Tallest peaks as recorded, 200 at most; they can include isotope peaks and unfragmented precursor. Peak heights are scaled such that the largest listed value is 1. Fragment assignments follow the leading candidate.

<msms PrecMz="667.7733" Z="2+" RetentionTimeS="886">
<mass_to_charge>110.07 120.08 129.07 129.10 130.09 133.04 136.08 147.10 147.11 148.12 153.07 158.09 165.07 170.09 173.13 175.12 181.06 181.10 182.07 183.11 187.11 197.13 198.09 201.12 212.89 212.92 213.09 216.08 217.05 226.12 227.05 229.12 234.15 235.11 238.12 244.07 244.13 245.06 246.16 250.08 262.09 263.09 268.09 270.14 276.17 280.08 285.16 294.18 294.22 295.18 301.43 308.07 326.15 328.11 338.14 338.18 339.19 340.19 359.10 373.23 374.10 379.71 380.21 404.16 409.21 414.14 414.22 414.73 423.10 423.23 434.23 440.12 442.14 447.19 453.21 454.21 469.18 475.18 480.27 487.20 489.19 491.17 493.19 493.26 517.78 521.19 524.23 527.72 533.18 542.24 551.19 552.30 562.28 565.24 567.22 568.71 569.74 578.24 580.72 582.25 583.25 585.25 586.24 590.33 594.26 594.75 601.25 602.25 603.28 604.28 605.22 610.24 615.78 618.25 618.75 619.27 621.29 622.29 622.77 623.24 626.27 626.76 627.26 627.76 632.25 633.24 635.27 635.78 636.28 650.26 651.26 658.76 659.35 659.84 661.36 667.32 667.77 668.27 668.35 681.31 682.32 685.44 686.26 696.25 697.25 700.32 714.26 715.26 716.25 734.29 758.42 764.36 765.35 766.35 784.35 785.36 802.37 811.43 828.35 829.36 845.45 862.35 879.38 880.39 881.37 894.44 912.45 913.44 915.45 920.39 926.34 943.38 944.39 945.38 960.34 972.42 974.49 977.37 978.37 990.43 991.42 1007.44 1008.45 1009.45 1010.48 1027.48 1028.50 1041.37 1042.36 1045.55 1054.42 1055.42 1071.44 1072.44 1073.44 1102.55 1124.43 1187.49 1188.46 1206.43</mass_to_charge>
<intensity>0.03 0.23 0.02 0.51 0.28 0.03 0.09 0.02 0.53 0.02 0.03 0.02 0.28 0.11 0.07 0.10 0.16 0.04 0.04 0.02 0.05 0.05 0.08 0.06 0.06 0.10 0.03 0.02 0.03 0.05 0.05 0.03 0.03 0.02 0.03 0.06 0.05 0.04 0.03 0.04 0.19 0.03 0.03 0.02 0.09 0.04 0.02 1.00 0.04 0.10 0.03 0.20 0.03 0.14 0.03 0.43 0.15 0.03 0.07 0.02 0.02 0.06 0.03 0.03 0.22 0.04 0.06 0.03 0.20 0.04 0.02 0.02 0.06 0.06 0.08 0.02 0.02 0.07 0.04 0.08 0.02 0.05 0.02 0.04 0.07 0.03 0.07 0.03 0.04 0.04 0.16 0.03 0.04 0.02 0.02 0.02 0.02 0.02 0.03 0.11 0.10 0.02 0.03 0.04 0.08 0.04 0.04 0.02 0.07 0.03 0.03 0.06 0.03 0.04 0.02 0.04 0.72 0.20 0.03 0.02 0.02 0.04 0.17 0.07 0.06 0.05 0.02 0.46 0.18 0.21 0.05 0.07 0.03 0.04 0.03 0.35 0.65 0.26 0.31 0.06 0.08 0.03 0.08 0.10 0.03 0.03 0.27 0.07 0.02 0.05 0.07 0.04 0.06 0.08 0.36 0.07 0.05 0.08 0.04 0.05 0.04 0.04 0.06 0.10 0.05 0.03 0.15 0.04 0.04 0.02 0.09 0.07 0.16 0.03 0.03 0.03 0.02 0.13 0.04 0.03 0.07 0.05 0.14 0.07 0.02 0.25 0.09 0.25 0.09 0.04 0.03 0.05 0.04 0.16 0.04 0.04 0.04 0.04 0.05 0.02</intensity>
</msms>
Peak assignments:
- imm(F), 120.08
- y1-H2O, 129.10
- y1-NH3, 130.09
- imm(C(cam)), 133.04
- imm(Y), 136.08
- y1, 147.11
- y1 isotope, 148.12
- int(PD), 213.09
- b2-CH4SO, 244.07
- int(DK), 244.13
- y2-H2O, 276.17
- a2, 280.08
- y2, 294.18
- y2 isotope, 295.18
- b2, 308.07
- int(PDD), 328.11
- b3-CH4SO, 359.10
- int(C(+57.02)DK), 404.16
- y3, 409.21
- b3, 423.10
- int(PDDF), 475.18
- b4-CH4SO, 487.20
- b8 2+, 521.19
- y4, 524.23
- b4-H2O, 533.18
- b4, 551.19
- int(C(+57.02)DKY), 567.22
- y9-H2O 2+, 585.25
- y9 2+, 594.26
- y9 2+ isotope, 594.75
- y5-H2O, 603.28
- y5-H2O isotope, 604.28
- y5, 621.29
- precursor-CH4SO 2+, 635.78
- precursor-CH4SO 2+ isotope, 636.28
- b5-CH4SO, 650.26
- b5-CH4SO isotope, 651.26
- precursor-H2O 2+, 658.76
- precursor 2+, 667.77
- a5, 686.26
- b5-H2O, 696.25
- b5-H2O isotope, 697.25
- b5, 714.26
- b5 isotope, 715.26
- y6-H2O, 766.35
- y6, 784.35
- y6 isotope, 785.36
- y7-H2O, 894.44
- y7, 912.45
- y7 isotope, 913.44
- b7, 926.34
- b8-CH4SO, 977.37
- b8-CH4SO isotope, 978.37
- y8, 1027.48
- b8, 1041.37
- b8 isotope, 1042.36
Assignment: M(+15.99)C(+57.02)DKYPDDFK
Reliability: very strong
Chemical formula: C57H83N13O20S2; Calculated mass: 1333.5319 Da; Share of listed intensity explained: 52%; Cleavages seen: 9 of 9; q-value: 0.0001; Source protein: Dipeptidase (dpep1, F1QFU9); Neutral mass: 1333.532 Da; Stretches of unproven order: none
Looks chimeric with: NM(+15.99)QDM(+15.99)VEDYR [z=2] - y1 175.12, b2 262.09, y2 338.18, y3 453.21, y4 582.25, y6 828.35, y7 943.38, y8 1071.44

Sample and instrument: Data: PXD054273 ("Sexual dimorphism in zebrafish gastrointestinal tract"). The specimen is from Danio rerio. Recorded for this sample: material: gastrointestinal tract. enzyme=trypsin. Instrument: Q Exactive HF; fragmentation: HCD.